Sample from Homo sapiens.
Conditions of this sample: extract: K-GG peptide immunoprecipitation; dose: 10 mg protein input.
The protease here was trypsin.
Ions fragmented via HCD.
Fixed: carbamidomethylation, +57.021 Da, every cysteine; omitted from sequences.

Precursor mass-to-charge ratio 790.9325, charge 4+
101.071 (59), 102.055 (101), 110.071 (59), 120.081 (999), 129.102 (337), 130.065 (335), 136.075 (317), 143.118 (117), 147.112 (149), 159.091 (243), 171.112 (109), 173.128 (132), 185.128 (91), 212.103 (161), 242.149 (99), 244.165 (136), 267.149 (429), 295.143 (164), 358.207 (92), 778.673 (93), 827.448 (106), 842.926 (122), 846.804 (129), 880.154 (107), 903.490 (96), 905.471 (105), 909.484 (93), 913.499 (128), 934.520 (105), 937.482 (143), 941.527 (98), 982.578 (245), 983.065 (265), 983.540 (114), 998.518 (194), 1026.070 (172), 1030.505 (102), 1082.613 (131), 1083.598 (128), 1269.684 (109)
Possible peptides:
1. FFGTAVTCLLSPHSQVLTAATQSLKEILK (90%)
Monoisotopic mass: 3159.7002 Da
Intensity explained: 46%
Source protein: RRP12-like protein (RRP12, Q5JTH9)
Position in protein: 416-444
Organism: Homo sapiens
Identified fragments:
- y1, 147.112
- y18^2+, 982.578
- y19^2+, 1026.070
- y20^2+, 1082.613
- y23^2+, 1269.684
- y23^3+, 846.804
- y25^3+, 903.490
- b2, 295.143
- y1-H2O, 129.102
- a2, 267.149
- immonium Q, 101.071
- immonium E, 102.055
- immonium H, 110.071
- immonium F, 120.081